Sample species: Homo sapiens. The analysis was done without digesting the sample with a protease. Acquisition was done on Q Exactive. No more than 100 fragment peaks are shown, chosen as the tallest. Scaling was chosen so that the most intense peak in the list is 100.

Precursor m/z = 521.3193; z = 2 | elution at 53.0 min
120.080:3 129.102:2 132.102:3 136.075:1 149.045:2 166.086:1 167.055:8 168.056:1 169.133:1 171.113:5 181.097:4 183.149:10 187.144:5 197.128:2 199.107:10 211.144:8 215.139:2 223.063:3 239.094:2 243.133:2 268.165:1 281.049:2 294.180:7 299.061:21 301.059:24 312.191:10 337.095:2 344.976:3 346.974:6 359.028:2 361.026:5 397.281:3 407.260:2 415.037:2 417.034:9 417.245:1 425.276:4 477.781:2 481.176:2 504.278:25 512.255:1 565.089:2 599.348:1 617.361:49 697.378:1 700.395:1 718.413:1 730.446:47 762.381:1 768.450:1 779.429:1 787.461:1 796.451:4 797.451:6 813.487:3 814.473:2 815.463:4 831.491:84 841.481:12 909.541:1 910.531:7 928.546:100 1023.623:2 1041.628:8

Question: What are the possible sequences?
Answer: LPTLLSREL - high

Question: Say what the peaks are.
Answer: {"y1": 132.102, "y3": 417.245, "y4": 504.278, "y5": 617.361, "y6": 730.446, "y7": 831.491, "y8": 928.546, "b2": 211.144, "b3": 312.191, "b4": 425.276, "b8": 910.531, "y2-H2O": 243.133, "y5-H2O": 599.348, "y7-H2O": 813.487, "y7-NH3": 814.473, "b3-H2O": 294.180, "a2": 183.149, "a4": 397.281, "p": 1041.628, "PT-CO internal": 171.113, "PT-H2O internal": 181.097, "TL-CO internal": 187.144, "TL-H2O internal": 197.128, "PT internal": 199.107, "TL internal": 215.139}